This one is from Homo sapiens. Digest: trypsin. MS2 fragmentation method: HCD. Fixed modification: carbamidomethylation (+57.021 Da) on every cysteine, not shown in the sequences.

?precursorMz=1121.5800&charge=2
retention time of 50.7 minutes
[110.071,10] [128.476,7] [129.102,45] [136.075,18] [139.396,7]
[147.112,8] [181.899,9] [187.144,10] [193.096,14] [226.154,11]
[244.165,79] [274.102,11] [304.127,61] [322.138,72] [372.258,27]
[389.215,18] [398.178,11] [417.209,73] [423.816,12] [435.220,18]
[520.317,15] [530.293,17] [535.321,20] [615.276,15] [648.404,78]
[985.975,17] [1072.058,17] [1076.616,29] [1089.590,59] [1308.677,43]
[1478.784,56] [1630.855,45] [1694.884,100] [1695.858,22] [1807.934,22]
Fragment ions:
mz,ion
129.102,y1-H2O
136.075,Imm-Y
147.112,y1
193.096,a2
226.154,y2-H2O
244.165,y2
274.102,internal SEG
304.127,b3-H2O
322.138,b3
372.258,y3
389.215,internal YKP
417.209,b4-H2O
435.220,b4
530.293,b5-H2O
535.321,y4
648.404,y5
1308.677,y11
1478.784,y13
1630.855,y15-CH4SO
1807.934,y16
Interpretation: GYTLLSEGIDEM[Oxidation]VGIIYKPK - 0.99
Modified residues: oxidation on M12
Molecular formula: C102H164N22O32S
Bond coverage: 9 of 19
Source protein: U5 small nuclear ribonucleoprotein 200 kDa helicase (SNRNP200, O75643)
Location: 86-105
Taxon: Homo sapiens
Order taken from the database: G1-T3, L5-E7, G8-I9, D10-I15